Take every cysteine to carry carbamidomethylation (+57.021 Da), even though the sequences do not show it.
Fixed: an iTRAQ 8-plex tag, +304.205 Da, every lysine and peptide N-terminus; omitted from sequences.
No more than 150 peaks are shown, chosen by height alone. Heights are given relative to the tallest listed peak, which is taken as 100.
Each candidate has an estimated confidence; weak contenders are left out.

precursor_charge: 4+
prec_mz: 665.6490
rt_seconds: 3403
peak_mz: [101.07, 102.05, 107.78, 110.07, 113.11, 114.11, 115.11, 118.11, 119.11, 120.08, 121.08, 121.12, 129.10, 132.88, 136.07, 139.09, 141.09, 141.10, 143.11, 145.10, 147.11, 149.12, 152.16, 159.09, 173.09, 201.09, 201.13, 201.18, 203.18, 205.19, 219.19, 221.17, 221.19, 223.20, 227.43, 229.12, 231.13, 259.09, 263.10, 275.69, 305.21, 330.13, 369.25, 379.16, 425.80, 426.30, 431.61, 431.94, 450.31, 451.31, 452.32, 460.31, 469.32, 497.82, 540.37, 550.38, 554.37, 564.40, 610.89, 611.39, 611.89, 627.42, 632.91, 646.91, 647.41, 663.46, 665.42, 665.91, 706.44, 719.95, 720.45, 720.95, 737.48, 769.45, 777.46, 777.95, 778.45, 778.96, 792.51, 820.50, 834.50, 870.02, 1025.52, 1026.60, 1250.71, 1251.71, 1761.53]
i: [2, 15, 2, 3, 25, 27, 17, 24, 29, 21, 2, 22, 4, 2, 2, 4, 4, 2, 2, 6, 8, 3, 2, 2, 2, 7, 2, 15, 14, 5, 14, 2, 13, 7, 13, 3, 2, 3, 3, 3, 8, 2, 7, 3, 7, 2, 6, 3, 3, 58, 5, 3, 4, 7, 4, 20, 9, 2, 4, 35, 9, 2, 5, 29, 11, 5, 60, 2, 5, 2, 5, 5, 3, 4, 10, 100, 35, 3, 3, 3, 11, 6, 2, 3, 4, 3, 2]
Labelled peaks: b9++ = 777.95, y1 = 451.31, b6++ = 611.39, b9++ 13C = 778.45, reporter = 119.11, b7++ = 646.91, reporter = 114.11, reporter = 113.11, reporter = 118.11, reporter = 121.12, y2 = 550.38, reporter = 115.11, E immonium = 102.05, b10++ = 834.50, b7++ 13C = 647.41, b6++ 13C = 611.89, b5++ = 554.37, intact tag = 305.21, b2++ = 425.80, b1++ = 369.25, internal-AE = 201.09, b4++ = 497.82, b11++ = 870.02, y3 = 663.46, b8++ = 720.45, b8++ 13C = 720.95, y1 13C = 452.32, b9-NH3++ = 769.45, b3++ = 469.32, internal-EE = 259.09, y4 = 792.51, internal-DI = 229.12, internal-FD = 263.10, y2++ = 275.69, b3-H2O++ = 460.31, b9++ 13C2 = 778.96, internal-AEE = 330.13, internal-AE-CO = 173.09, b2++ 13C = 426.30
First choice: KLSGLNAFDIAEELVK, secure
Modified residues: only the fixed ones
Formula: C100[13C]21H203N28[15N]3O34
Error: -2.1 ppm
Share of listed intensity explained: 66%
Backbone bonds with an ion: 15 of 15
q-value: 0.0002
Observed mass: 2658.567 Da
Residues whose order the peaks leave open: none

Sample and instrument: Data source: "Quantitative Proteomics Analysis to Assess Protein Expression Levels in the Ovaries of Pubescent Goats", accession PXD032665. The sample under study is from Capra hircus. Proteolysis: trypsin. The mass spectrometer was Q Exactive HF.